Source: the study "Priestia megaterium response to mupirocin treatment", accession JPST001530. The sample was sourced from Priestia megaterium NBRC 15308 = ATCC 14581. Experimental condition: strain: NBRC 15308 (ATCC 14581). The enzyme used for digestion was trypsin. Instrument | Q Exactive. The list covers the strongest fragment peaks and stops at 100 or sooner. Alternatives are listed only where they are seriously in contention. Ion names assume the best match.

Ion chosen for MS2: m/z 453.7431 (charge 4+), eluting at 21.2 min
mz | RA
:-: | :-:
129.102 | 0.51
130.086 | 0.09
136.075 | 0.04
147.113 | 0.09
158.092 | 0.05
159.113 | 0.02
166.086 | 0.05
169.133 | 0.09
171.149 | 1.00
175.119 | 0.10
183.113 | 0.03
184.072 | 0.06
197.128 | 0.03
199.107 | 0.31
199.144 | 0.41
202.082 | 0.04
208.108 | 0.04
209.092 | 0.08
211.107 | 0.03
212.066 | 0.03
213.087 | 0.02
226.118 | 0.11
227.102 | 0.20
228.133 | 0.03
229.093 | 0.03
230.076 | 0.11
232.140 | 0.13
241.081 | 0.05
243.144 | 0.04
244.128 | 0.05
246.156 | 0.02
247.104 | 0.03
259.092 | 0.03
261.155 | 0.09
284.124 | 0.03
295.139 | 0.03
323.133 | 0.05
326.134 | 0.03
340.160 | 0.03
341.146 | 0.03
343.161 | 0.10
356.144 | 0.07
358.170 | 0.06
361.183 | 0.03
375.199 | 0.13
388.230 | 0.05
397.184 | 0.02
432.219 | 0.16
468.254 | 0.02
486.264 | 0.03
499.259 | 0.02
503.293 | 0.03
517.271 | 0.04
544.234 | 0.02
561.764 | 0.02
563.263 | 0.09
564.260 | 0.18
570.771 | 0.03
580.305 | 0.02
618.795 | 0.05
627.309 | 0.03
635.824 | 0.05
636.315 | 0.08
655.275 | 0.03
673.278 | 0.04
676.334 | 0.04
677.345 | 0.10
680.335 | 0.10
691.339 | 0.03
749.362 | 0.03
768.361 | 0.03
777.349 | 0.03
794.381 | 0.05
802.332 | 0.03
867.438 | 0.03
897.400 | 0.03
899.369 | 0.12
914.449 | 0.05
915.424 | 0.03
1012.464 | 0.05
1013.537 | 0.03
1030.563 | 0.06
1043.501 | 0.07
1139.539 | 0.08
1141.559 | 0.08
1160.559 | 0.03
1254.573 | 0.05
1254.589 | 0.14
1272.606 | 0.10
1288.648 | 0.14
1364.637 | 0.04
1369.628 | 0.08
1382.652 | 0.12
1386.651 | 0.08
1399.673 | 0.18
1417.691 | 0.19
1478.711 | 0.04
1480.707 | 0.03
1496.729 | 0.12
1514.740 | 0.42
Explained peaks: y1 (147.113); y2 (261.155); y3 (375.199); y4 (503.293); y8 (1030.563); y9^2+ (580.305); y10 (1288.648); y11 (1417.691); y12 (1514.740); b2 (199.144); y1-18 (129.102); y1-17 (130.086); y2-18 (243.144); y2-17 (244.128); y3-17 (358.170); y4-17 (486.264); y8-17 (1013.537); y10-18^2+ (635.824); y10-17^2+ (636.315); y11-18 (1399.673); y12-18 (1496.729); y12-17^2+ (749.362); a2 (171.149); internal-PEE (356.144); internal-EEER (544.234)
Match: VVVPEEEEREIKNNK
Reliability: secure
Lower-ranked matches: -
Modifications: none
Formula: C77H130N22O28
Error: +0.4 ppm
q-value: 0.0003
Protein's organism: Priestia megaterium
Probable second peptide in the scan: NDLMAEGR [z=2] - y1 (175.119); b2 (230.076); y2 (232.140); b3 (343.161); y3 (361.183); y4 (432.219); y5 (563.263)